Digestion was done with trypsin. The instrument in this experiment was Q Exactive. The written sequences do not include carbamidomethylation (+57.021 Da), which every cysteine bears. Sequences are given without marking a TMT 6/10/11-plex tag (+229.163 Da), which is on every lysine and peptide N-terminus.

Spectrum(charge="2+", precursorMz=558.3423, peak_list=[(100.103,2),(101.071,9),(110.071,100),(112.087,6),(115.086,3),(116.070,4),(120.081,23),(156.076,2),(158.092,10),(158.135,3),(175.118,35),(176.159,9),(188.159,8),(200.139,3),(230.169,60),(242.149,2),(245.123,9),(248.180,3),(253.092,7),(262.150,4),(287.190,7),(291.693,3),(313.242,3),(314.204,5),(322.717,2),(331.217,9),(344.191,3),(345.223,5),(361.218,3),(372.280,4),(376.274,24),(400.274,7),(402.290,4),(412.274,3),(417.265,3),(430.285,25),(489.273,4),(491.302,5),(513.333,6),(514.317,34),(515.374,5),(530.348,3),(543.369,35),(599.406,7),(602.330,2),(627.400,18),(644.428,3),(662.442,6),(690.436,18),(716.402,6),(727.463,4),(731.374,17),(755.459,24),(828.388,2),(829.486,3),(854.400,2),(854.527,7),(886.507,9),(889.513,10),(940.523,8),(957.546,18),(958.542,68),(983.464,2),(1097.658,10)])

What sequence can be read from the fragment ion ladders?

Since the precursor at m/z 558.3423 has charge 2+, its neutral mass is 1114.670 Da.

y ions, from the C-terminus, starting at water plus a proton (19.018):
y1 175.118: +156.100 = R
y2 262.150: +87.032 = S
y3 361.218: +99.068 = V
y4 489.273: +128.055 = Q
y6 716.402: +227.129 = a gap consistent with A + R, or L/I + N, or Q + V
y7 829.486: +113.084 = L/I
Step from the final y ion to the whole peptide (MH+): 286.19 = G with the terminal +229.16

b ions read from the N-terminal end; the starting point is a proton (1.007):
b1 287.190: +286.183 = G with the terminal +229.16
b2 400.274: +113.084 = L/I
b3 514.317: +114.043 = N
b4 627.400: +113.083 = L/I
b5 755.459: +128.059 = Q
b6 854.527: +99.068 = V
From the last b ion to the whole peptide (MH+ - H2O): 243.14 = a gap consistent with R + S

GLNIQVSR, calculated mass 1114.666 Da, is the peptide that was matched. The ladders do not distinguish L from I.

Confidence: confident, 99%
Annotated peaks: y1 at 175.118, y2 at 262.150, y3 at 361.218, y4 at 489.273, y6 at 716.402, y7 at 829.486, b1 at 287.190, b2 at 400.274, b3 at 514.317, b4 at 627.400, b5 at 755.459, b6 at 854.527, y1-NH3 at 158.092, y2-NH3 at 245.123, y3-NH3 at 344.191, a2 at 372.280, a4 at 599.406, a5 at 727.463, imm. Q at 101.071, imm. R-NH3 at 112.087, cleaved tag at 230.169